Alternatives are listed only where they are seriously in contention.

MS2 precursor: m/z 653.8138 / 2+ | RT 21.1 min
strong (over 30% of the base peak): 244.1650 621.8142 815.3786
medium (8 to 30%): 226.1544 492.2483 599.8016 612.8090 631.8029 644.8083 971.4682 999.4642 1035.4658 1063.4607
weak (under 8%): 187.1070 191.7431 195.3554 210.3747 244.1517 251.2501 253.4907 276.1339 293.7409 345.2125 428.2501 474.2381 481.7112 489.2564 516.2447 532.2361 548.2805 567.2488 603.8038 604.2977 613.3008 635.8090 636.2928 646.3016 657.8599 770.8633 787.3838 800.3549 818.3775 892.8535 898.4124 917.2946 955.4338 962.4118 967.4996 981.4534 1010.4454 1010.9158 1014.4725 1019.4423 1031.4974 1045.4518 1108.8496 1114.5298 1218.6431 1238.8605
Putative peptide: FQGRPNDM[Oxidation]TPK
Match confidence: 99%
Elemental formula: C55H87N17O18S
Monoisotopic mass: 1305.6136 Da
Share of listed intensity explained: 73%
Bond coverage: 5 of 10
Protein: Holocytochrome c-type synthase (CTHT_0046440, G0S9M6)
Location: 227-237
Identified fragments: 621.8142 [precursor-CH4SO++] | 244.1650 [y2+] | 815.3786 [b7+] | 999.4642 [b9-CH4SO+] | 1063.4607 [b9+] | 644.8083 [precursor-H2O++] | 1035.4658 [a9+] | 492.2483 [y4+] | 226.1544 [y2-H2O+] | 489.2564 [b4+] | 1045.4518 [b9-H2O+] | 962.4118 [b8+] | 1031.4974 [y9+] | 276.1339 [b2+] | 787.3838 [a7+] | 818.3775 [y7+] | 898.4124 [b8-CH4SO+] | 345.2125 [y3+] | 532.2361 [b9++] | 474.2381 [y4-H2O+] | 428.2501 [y4-CH4SO+] | 967.4996 [y9-CH4SO+] | 1014.4725 [y9-NH3+] | 481.7112 [b8++] | 800.3549 [y7-H2O+] | 516.2447 [y9++]

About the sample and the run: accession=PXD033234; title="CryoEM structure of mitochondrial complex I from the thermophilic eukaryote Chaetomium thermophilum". This sample is of Thermochaetoides thermophila origin. Conditions of this sample: material: purified mitochondrial complex I. The sample was digested using trypsin. Instrument = Orbitrap Fusion Lumos; fragmentation = HCD.